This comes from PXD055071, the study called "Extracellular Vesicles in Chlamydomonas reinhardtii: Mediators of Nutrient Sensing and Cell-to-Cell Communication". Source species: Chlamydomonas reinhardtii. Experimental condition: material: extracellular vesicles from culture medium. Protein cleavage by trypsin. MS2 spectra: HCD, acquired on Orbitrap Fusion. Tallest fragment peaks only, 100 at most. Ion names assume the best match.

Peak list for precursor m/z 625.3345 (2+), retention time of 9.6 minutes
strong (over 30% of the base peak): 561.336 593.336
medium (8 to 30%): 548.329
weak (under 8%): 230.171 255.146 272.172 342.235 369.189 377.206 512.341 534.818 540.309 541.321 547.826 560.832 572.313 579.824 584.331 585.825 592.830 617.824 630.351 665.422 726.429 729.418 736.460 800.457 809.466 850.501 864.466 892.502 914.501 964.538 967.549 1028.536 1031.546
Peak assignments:
272.17 y2 +PR
726.43 y7
377.21 b1 +[TMT6plex]-M[Oxidation]
864.47 b6
255.15 y2-NH3
369.19 y3-NH3
809.47 y8-CH4SO
630.35 b4-CH4SO
729.42 b5-CH4SO
800.46 b6-CH4SO
914.50 b7-CH4SO
593.34 precursor-CH4SO^2+
230.17 cleaved tag
Sequence: [TMT6plex]-M[Oxidation]M[Oxidation]GIVANPR [probable]
PTMs: a TMT 6/10/11-plex tag on the N-terminus, oxidation on M1 and oxidation on M2
Molecular formula: C49[13C]4H93N14[15N]O15S2
Monoisotopic mass: 1248.6522 Da
Bonds covered: 4 of 8
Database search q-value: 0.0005
Measured neutral mass: 1248.654 Da
Stretches of unproven order: G3-A6, P8-R9